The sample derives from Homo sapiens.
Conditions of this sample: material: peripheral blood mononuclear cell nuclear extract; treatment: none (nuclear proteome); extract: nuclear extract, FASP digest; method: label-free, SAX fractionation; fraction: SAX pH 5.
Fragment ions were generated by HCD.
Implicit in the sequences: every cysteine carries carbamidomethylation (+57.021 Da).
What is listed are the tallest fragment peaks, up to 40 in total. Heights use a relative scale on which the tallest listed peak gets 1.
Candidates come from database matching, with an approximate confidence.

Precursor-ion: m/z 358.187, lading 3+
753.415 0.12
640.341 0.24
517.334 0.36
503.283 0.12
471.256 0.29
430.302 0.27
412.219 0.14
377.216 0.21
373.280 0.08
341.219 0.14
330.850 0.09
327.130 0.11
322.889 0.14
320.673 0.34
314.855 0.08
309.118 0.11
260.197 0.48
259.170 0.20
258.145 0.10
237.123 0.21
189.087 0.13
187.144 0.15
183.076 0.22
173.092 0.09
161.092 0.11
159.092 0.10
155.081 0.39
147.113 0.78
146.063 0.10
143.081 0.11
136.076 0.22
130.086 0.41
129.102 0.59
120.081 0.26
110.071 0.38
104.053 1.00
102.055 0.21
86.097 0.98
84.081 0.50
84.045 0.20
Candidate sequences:
- MSTLHENIK - 99%
Modifications: none
Formula: C45H77N13O15S
Monoisotopic mass: 1071.5383 Da
Explained intensity: 65%
Backbone bonds with an ion: 6 of 8
From protein: Multimerin-1 (MMRN1, Q13201)
Position in protein: 546-554
Protein's organism: Homo sapiens
Neutral mass: 1071.539 Da
Labelled peaks: 84.045 E-H2O immonium, 84.081 K-NH3 immonium, 86.097 L/I immonium, 102.055 E immonium, 104.053 M immonium, 110.071 H immonium, 129.102 y1-H2O, 130.086 y1-NH3, 147.113 y1, 161.092 ST-CO internal, 189.087 ST internal, 260.197 y2, 320.673 y5 2+, 377.216 y6 2+, 471.256 y8 2+, 503.283 y4, 640.341 y5